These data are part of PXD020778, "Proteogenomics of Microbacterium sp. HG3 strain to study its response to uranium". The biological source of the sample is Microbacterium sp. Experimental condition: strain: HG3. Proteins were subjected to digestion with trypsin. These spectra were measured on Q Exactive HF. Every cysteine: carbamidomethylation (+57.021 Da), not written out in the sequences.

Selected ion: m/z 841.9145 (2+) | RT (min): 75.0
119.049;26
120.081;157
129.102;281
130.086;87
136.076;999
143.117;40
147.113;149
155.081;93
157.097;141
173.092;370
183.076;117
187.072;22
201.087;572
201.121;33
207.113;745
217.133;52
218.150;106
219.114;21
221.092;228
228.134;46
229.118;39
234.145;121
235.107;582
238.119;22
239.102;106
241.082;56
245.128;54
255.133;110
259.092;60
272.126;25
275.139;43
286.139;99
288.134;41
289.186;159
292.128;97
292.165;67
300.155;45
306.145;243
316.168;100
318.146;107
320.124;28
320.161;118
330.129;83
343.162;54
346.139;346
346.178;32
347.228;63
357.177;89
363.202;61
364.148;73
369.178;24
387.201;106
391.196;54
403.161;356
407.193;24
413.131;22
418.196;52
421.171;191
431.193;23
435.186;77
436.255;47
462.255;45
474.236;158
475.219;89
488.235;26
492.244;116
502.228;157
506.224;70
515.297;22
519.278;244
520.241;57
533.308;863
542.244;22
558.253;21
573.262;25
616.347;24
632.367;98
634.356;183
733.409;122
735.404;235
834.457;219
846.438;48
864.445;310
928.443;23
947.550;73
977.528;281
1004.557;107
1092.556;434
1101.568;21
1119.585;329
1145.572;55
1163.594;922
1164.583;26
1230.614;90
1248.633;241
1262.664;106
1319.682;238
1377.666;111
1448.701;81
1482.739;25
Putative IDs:
- EAYGVADLETTPFAAK [99%]
Mods: none; Precursor error: -3.2 ppm; Matched intensity: 73%; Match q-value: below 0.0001
Peak annotations: 136.076 [immonium Y] | 1163.594 [y11] | 533.308 [y5] | 207.113 [AY-CO internal] | 235.107 [AY internal] | 201.087 [b2] | 1092.556 [y10] | 173.092 [a2] | 403.161 [b4-H2O] | 346.139 [b3-H2O] | 864.445 [y8] | 129.102 [y1-H2O] | 977.528 [y9] | 1319.682 [y13] | 735.404 [y7] | 221.092 [YG internal] | 421.171 [b4] | 634.356 [y6] | 289.186 [y3] | 502.228 [b5-H2O] | 120.081 [immonium F] | 147.113 [y1] | 157.097 [GV internal] | 320.161 [YGV internal] | 183.076 [b2-H2O] | 492.244 [a5] | 218.150 [y2] | 1262.664 [y12] | 387.201 [PFAA internal] | 316.168 [PFA internal] | 286.139 [VAD internal] | 292.128 [AYG internal] | 130.086 [y1-NH3] | 364.148 [b3] | 520.241 [b5] | 1145.572 [y11-H2O] | 245.128 [PF internal] | 391.196 [AYGV internal] | 343.162 [GVAD internal] | 217.133 [PF-CO internal] | 846.438 [y8-H2O] | 436.255 [y4] | 228.134 [GVA internal] | 300.155 [ADL internal] | 229.118 [DL internal] | 201.121 [y2-NH3] | 346.178 [TPF internal] | 1482.739 [y14] | 573.262 [b6-H2O] | 616.347 [y6-H2O] | 187.072 [AD internal] | 219.114 [FA internal]